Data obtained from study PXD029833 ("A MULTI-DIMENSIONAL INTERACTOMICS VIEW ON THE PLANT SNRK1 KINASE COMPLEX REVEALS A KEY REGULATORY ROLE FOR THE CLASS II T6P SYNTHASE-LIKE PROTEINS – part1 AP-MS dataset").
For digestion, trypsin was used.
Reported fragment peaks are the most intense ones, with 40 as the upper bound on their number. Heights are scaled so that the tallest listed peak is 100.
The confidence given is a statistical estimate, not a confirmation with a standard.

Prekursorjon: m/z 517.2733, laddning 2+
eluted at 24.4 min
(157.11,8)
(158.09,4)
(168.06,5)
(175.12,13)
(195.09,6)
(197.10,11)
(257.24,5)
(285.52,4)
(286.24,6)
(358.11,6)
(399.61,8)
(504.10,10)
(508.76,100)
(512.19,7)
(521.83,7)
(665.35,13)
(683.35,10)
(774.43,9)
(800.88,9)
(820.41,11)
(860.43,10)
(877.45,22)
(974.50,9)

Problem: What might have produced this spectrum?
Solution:
* RGHVSAGHGR (prob. 0.99)

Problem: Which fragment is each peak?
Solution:
157.11: y1-H2O
158.09: y1-NH3
175.12: y1
195.09: internal GH
197.10: b2-NH3
508.76: prec-NH3++
665.35: b7
683.35: y7
820.41: y8
860.43: y9-NH3
877.45: y9

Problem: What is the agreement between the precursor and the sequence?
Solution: Error -0.5 ppm vs. calculated m/z 517.2736.

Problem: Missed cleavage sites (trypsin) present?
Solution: missed=1; after R1.

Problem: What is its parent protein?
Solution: Large ribosomal subunit protein uL15y (RPL27AB, Q9LR33), residues 12 to 21 (shared; other genes: 1).

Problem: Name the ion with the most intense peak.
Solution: The ion prec-NH3++ gives the peak at m/z 508.76; it corresponds to the whole peptide after loss of ammonia.